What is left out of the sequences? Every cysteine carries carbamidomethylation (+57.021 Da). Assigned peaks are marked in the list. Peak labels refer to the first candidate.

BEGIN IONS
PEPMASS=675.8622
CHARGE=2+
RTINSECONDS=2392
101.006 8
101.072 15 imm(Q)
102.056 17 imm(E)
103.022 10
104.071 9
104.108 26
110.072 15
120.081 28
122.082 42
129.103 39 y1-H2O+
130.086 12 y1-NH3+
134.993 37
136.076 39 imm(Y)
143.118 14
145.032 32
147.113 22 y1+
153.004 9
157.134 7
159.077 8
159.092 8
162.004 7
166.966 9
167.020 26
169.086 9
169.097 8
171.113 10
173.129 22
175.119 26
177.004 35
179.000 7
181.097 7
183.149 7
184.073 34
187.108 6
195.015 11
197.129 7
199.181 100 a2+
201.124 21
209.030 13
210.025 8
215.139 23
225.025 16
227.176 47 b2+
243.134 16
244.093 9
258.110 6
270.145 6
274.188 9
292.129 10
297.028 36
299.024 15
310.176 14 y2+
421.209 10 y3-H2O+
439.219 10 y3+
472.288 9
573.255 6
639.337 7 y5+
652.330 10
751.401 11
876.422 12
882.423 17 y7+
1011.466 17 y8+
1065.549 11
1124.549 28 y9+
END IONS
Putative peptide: LILEDQSIEYK - firm
Modifications: none
Chemical formula: C61H99N13O21
Calculated mass: 1349.7078 Da
Mass error: +1.5 ppm
Matched intensity: 35%
Cleavages seen: 7 of 10
Order not fixed by the main ion series: D5-Q6, S7-I8

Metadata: Biological source: Macrostomum lignano. Recorded for this sample: strain: DV1. Proteins were cut into peptides with trypsin. MS instrument: Q Exactive | fragmentation: HCD.